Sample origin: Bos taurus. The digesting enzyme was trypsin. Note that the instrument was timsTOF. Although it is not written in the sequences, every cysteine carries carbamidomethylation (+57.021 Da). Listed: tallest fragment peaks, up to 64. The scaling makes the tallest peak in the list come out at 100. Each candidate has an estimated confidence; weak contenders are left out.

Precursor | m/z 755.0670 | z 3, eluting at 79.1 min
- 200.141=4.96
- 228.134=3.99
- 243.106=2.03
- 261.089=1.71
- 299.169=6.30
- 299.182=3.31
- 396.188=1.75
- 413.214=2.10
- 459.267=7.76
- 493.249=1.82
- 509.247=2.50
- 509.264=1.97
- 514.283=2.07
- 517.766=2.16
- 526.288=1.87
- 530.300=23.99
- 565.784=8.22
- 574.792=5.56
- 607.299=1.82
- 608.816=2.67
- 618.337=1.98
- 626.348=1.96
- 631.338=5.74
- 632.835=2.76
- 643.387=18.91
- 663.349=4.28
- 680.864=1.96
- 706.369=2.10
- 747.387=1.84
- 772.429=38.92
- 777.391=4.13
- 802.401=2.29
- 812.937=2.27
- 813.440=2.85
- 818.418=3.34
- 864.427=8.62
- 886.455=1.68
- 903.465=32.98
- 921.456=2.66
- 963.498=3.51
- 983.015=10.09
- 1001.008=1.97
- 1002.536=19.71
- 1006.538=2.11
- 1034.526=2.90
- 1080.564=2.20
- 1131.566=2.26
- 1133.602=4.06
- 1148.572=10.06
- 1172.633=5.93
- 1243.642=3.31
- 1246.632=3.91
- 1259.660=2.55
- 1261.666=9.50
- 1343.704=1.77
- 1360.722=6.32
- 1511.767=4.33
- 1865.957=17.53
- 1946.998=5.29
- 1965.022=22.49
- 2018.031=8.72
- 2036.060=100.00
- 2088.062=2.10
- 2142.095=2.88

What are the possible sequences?
NIAVNQLHNSGIVMEIANGLR
Assignment confidence: 99%

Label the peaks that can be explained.
459.267 [y4] | 530.300 [y5] | 643.387 [y6] | 772.429 [y7] | 903.465 [y8] | 1002.536 [y9] | 1172.633 [y11] | 1259.660 [y12] | 1865.957 [y17] | 1965.022 [y18] | 983.015 [y18(2+)] | 2036.060 [y19] | 228.134 [b2] | 299.169 [b3] | 1148.572 [b11] | 574.792 [b11(2+)] | 1261.666 [b12] | 631.338 [b12(2+)] | 1360.722 [b13] | 680.864 [b13(2+)] | 626.348 [y6-NH3] | 886.455 [y8-NH3] | 493.249 [y9-NH3(2+)] | 747.387 [y14-NH3(2+)] | 1946.998 [y18-H2O] | 2018.031 [y19-H2O] | 1131.566 [b11-NH3] | 565.784 [b11-H2O(2+)] | 1243.642 [b12-H2O] | 1343.704 [b13-NH3] | 802.401 [b15-NH3(2+)] | 200.141 [a2] | 243.106 [NQ internal] | 261.089 [ME internal] | 413.214 [AVNQ internal]

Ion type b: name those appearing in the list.
b2, b3, b11, b12 and b13.